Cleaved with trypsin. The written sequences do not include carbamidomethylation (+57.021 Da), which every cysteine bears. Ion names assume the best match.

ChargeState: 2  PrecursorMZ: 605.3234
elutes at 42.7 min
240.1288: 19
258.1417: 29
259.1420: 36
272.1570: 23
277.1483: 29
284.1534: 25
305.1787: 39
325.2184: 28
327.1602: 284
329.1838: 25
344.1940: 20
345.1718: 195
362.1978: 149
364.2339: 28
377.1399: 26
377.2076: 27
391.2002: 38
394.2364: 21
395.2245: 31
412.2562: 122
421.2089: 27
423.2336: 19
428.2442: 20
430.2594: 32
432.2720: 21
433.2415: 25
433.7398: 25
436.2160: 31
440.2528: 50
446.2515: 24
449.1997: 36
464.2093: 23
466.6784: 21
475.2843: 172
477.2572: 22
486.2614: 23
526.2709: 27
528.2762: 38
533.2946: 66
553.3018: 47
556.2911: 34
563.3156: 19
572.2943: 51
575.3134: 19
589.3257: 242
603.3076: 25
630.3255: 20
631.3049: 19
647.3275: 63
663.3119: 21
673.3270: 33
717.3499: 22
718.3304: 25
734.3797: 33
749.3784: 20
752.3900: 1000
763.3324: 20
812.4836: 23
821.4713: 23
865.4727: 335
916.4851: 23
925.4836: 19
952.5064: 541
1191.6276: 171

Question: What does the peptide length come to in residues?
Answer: Peptide length = 12 residues.

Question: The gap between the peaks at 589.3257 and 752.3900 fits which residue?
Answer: The residue matching the gap of 163.0643 is tyrosine (Y), residue mass 163.0633.

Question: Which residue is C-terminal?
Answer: K, lysine.

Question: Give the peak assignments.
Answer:
305.1787,y3
362.1978,y4
475.2843,y5
589.3257,y6
752.3900,y7
865.4727,y8
433.2415,y8(2+)
952.5064,y9
533.2946,y10(2+)
258.1417,b3
345.1718,b4
344.1940,y4-H2O
572.2943,y6-NH3
734.3797,y7-H2O
553.3018,y11-NH3(2+)
240.1288,b3-H2O
327.1602,b4-H2O
440.2528,b5-H2O
603.3076,b6-H2O
717.3499,b7-H2O
718.3304,b7-NH3
272.1570,internal LGT
433.7398,y8(2+)+i

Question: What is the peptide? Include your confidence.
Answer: SGLSIYNLGTGK (near certain)

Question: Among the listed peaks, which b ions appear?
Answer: b3 and b4.

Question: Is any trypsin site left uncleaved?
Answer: No, none.

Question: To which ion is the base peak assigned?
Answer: Identity of m/z 752.3900: y7 - the last 7 residues (YNLGTGK), charge 1+.

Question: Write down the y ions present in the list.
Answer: y3, y4, y5, y6, y7, y8, y9 and y10.